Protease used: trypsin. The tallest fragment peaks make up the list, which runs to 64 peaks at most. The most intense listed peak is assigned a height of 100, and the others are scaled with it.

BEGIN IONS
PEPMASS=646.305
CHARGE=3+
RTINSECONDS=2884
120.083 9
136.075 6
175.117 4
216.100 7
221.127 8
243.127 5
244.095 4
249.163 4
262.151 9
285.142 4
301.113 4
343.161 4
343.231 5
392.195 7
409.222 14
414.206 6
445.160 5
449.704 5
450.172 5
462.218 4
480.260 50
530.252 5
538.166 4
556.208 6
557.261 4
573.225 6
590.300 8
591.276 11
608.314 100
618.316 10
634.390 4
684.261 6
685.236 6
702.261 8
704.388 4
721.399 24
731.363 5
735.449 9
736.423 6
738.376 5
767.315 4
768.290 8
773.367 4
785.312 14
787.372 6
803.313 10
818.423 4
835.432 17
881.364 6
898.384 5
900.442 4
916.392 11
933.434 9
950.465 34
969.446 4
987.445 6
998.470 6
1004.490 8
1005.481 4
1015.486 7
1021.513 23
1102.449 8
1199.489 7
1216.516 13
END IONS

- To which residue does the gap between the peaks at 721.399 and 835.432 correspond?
  With a residue mass of 114.043, asparagine (N) matches the gap of 114.033.

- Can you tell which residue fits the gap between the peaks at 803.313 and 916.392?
  The separation is 113.079, consistent with leucine or isoleucine (L/I) at residue mass 113.084.

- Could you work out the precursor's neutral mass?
  1935.893 Da, i.e. (m/z − 1.00728) × 3.

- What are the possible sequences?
  SGANDQETLADNIQAFSR
Assignment confidence: 99%

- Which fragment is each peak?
  y5 (608.314) | y4 (480.260) | y8 (950.465) | y6 (721.399) | y9 (1021.513) | y7 (835.432) | b8-H2O (785.312) | y3 (409.222) | b12 (1216.516) | b9 (916.392) | y11^2+ (618.316) | b8 (803.313) | imm(F) (120.083) | y2 (262.151) | y8-NH3 (933.434) | b7 (702.261) | y5-H2O (590.300) | y9-NH3 (1004.490) | b11 (1102.449) | b12-NH3 (1199.489) | b3 (216.100) | y3-NH3 (392.195) | b10 (987.445) | b7-H2O (684.261) | b6 (573.225) | b6-NH3 (556.208) | b7-NH3 (685.236) | b9-H2O (898.384) | b5 (445.160) | b10-H2O (969.446) | int. AND (301.113) | int. DNI (343.161) | y1 (175.117) | y7-NH3 (818.423)